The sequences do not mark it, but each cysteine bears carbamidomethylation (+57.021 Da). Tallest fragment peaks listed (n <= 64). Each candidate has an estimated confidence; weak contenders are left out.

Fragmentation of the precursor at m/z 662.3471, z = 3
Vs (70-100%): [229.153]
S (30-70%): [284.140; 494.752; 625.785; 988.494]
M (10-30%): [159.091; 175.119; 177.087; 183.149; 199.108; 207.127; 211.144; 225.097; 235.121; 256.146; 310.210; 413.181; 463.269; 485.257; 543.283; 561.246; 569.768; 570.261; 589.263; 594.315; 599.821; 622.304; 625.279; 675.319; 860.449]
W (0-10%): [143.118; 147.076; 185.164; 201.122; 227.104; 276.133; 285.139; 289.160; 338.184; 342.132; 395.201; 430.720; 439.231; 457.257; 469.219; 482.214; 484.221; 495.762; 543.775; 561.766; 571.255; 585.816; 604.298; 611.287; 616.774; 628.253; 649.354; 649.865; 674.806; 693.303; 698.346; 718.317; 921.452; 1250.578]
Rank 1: ITKFENAFLSHVVSQHQ - 0.40
Measured neutral mass: 1984.019 Da
Peak labels:
147.076: y1
284.140: y2
921.452: y8

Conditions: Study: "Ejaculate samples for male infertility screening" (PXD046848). The sample is from Homo sapiens. Conditions of this sample: material: seminal plasma; clinical group: healthy normozoospermic fertile. The protease here was trypsin. MS used: Q Exactive HF.